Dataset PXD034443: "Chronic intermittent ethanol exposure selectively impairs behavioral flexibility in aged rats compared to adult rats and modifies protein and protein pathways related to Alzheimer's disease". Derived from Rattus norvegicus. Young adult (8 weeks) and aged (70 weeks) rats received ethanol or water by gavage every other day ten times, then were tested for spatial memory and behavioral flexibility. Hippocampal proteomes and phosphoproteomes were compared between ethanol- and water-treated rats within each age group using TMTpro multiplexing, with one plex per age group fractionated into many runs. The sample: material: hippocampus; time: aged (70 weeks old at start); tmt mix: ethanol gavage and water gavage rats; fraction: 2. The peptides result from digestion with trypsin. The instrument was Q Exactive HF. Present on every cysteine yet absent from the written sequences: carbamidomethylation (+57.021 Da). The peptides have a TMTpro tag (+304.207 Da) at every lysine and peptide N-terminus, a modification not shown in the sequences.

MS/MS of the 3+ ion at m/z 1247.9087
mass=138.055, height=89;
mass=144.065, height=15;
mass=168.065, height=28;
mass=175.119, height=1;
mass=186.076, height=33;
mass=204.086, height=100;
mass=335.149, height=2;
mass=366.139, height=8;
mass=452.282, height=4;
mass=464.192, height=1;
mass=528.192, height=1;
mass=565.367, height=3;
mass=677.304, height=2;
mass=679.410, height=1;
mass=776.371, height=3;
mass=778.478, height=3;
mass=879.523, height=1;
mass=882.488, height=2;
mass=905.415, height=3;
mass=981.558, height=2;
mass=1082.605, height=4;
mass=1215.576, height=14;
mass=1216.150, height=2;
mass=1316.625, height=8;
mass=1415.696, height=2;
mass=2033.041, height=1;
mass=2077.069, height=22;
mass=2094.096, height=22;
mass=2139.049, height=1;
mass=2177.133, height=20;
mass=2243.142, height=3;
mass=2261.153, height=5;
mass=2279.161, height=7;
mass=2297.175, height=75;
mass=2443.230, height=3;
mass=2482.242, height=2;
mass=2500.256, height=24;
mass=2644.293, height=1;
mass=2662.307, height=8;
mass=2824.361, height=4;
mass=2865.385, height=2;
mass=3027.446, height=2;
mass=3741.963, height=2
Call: FLN[Glycan:HexNAc5Hex3Fuc1]VTPNVEVNVECR (prob. 0.90)
Mods: an N-glycan of composition HexNAc5Hex3Fuc1 on N3
Calculated monoisotopic mass: 3740.7033 Da
Share of listed intensity explained: 85%
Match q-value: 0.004
Neutral mass: 3740.704 Da
Fragment matches:
- 204.086: HexNAc
- 138.055: HexNAc fragment
- 2297.175: Y1
- 186.076: HexNAc-H2O
- 168.065: HexNAc-2H2O
- 2500.256: Y2
- 2094.096: Y0
- 144.065: HexNAc fragment
- 1215.576: y_10
- 2662.307: Y3
- 1316.625: y_11
- 366.139: HexHexNAc
- 2824.361: Y4
- 452.282: b_1
- 776.371: y_6
- 2443.230: Y1+Fuc
- 565.367: b_2
- 905.415: y_7
- 778.478: b_4
- 1415.696: y_12
- 335.149: y_2
- 677.304: y_5
- 528.192: Hex2HexNAc
- 879.523: b_5
- 464.192: y_3
- 679.410: b_3
- 175.119: y_1